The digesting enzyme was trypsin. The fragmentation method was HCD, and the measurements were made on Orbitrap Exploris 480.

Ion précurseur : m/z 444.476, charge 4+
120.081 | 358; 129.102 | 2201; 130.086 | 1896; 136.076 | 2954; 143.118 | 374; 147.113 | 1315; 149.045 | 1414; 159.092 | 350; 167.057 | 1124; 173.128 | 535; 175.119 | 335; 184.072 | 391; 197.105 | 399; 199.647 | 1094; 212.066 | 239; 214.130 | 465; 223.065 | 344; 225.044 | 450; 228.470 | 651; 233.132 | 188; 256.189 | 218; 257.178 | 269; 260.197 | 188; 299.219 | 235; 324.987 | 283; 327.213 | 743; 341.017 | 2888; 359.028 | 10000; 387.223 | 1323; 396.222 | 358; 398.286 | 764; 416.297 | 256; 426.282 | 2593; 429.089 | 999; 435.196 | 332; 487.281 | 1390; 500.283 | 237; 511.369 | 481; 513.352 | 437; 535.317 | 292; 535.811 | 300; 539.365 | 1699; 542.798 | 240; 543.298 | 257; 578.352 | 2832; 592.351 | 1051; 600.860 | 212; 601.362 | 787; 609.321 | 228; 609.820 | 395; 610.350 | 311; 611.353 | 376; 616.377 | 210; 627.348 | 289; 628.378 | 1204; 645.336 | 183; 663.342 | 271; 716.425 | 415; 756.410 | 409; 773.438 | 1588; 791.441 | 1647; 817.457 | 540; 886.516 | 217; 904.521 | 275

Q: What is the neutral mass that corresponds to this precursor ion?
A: The expression (m/z − 1.00728) × 4 evaluates to 1773.875 Da.

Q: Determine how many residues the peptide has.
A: Number of residues: 15.

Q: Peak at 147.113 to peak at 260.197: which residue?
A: Delta = 113.084; match: leucine or isoleucine (L/I) (residue mass 113.084).

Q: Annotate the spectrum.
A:
147.11  y1
260.20  y2
416.30  y3
716.43  y5
773.44  y6
387.22  y6^2
886.52  y7
487.28  y8^2
129.10  y1-18
130.09  y1-17
398.29  y3-18
756.41  y6-17
542.80  y9-17^2
212.07  b2-17
159.09  immonium W
543.30  y9-17^2 isotope

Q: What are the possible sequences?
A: NNSDKDQSLGNWRIK
Confidence in the match: 99%
Probably mixed in: GRLVLYDRPLK [z=3] - b2 214.13, b3 327.21, b4 426.28, y4 513.35, b5 539.37, y5 628.38, y6 791.44, b7 817.46, y7 904.52